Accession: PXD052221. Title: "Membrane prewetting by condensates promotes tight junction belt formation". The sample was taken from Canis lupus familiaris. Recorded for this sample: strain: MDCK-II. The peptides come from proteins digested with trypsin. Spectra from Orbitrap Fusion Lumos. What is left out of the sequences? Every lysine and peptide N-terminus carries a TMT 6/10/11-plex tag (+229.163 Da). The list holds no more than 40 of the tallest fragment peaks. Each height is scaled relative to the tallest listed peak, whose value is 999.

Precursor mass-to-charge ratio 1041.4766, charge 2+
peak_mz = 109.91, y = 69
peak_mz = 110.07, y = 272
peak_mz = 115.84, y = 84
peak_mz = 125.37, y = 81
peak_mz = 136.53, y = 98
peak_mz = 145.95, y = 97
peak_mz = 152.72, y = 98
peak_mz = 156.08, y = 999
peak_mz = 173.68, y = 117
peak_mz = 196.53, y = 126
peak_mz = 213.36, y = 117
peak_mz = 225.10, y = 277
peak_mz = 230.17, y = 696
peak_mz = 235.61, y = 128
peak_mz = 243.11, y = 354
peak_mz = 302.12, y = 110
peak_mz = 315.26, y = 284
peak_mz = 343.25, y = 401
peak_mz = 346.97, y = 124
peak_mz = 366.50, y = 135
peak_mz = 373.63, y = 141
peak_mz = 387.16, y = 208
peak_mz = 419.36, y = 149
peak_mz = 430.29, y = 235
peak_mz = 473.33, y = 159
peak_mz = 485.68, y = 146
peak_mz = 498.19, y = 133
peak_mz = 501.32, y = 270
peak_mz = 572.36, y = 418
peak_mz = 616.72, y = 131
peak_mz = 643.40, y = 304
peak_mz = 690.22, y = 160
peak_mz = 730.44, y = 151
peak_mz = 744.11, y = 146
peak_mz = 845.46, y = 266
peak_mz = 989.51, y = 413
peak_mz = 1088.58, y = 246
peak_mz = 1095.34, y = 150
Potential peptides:
1) ISAAASDSGVESFDEGSSH: very high, 99%
Bonds covered: 12 of 18; Neutral mass: 2080.939 Da; Order not shown by the fragments: S8-G9, E11-E15, G16-S17
Assigned peaks: 110.07: immonium H, 156.08: y1, 225.10: y2-H2O, 230.17: tag ion, 243.11: y2, 315.26: a1, 343.25: b1, 387.16: y4, 430.29: b2, 473.33: a3, 498.19: y5-H2O, 501.32: b3, 572.36: b4, 643.40: b5, 730.44: b6, 845.46: b7, 989.51: b9, 1088.58: b10